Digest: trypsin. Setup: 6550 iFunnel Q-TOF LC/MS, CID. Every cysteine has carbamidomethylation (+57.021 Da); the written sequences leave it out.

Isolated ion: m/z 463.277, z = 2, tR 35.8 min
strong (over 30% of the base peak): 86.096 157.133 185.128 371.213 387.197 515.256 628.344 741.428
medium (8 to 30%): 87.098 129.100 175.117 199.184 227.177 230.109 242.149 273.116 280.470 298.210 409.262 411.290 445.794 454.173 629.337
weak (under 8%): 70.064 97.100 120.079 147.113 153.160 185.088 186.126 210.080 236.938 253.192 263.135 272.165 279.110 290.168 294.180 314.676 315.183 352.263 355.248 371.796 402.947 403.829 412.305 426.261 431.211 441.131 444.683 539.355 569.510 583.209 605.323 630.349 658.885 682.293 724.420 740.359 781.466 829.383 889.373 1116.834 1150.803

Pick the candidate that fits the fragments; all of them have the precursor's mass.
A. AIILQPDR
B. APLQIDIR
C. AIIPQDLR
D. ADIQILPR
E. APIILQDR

A, i.e. AIILQPDR. Tally of matched b and y ions: 11 for A, 1 for B, 7 for C, 1 for D and 1 for E.

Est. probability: 99%
Marked peaks:
mz,ion
70.064,immonium P
86.096,immonium L/I
87.098,immonium L/I M+1
157.133,a2
175.117,y1
185.128,b2
242.149,int LQ
273.116,y2-NH3
298.210,b3
314.676,y5++
371.213,y6++
387.197,y3
411.290,b4
515.256,y4
539.355,b5
628.344,y5
741.428,y6